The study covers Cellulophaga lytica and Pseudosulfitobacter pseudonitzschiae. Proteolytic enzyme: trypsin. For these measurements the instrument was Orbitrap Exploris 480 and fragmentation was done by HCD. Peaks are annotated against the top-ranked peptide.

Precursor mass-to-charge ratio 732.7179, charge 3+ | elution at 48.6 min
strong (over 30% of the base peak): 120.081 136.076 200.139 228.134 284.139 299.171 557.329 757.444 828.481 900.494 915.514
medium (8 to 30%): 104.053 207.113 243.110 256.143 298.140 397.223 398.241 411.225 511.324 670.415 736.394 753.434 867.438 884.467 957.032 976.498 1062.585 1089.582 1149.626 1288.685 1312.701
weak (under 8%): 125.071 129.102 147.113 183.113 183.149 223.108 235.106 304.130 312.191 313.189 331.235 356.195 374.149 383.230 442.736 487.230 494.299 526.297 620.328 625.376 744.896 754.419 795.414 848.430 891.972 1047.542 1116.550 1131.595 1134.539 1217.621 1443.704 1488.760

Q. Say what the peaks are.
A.
immonium M	104.053
immonium F	120.081
y1-H2O+	129.102
immonium Y	136.076
y1+	147.113
a2+	200.139
internal-SF-CO	207.113
b2+	228.134
internal-SF	235.106
internal-NQ	243.110
internal-PEA	298.140
b3+	299.171
y3+	331.235
internal-LNQ	356.195
internal-NQM	374.149
b4+	398.241
internal-IPEA	411.225
b5-NH3+	494.299
b5+	511.324
y5+	557.329
y6+	670.415
b7-NH3+	736.394
b7+	753.434
y7+	757.444
y8+	828.481
b8-NH3+	867.438
b8+	884.467
y9+	915.514
y18-NH3++	976.498
b9+	1047.542
y10+	1062.585
b10-H2O+	1116.550
y11-H2O+	1131.595
y11+	1149.626

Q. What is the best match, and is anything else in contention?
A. NLAVLNQMYSFSASIPEAIK (confidence 0.99)

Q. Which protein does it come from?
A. Peptidase S8 and S53 subtilisin kexin sedolisin (Celly_1303, F0RH90, Cellulophaga lytica), residues 220 to 239.